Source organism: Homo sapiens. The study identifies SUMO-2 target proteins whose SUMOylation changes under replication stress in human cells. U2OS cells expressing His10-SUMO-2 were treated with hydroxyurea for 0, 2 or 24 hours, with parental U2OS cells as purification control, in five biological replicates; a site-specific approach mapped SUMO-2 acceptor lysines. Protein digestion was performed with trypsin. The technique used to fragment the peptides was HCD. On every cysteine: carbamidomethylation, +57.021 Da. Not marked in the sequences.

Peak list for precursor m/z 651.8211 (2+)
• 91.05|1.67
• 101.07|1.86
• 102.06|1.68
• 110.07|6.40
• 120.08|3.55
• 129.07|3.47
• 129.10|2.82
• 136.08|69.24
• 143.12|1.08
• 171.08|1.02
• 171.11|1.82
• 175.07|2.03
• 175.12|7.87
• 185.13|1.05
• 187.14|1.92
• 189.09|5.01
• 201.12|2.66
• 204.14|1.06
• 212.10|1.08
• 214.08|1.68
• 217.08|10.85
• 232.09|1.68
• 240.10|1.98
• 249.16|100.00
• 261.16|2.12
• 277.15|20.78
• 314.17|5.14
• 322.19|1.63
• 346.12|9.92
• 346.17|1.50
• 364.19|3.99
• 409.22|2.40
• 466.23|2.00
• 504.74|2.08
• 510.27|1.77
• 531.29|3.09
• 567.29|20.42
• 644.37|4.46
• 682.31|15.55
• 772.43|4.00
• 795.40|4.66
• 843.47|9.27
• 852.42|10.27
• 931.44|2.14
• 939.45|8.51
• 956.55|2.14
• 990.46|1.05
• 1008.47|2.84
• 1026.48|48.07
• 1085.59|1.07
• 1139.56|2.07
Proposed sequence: YISSGLDGTSFR
Chance of being right: 0.99
Other candidates: none found
Molecular formula: C57H87N15O20; Precursor mass error: +1.9 ppm; Matched intensity: 80%; Species: Homo sapiens; Observed mass: 1301.628 Da
Labelled peaks: immonium F = 120.08, immonium Y = 136.08, internal GL-CO = 143.12, internal TS-H2O = 171.08, internal GL = 171.11, internal SS = 175.07, y1 = 175.12, internal TS = 189.09, internal IS = 201.12, internal SSG-H2O = 214.08, internal SSG = 232.09, a2 = 249.16, b2 = 277.15, y2 = 322.19, b3 = 364.19, y3 = 409.22, y10-H2O^2 = 504.74, y4 = 510.27, y5 = 567.29, y6 = 682.31, y7 = 795.40, y8 = 852.42, y9 = 939.45, y10-H2O = 1008.47, y10 = 1026.48, y11 = 1139.56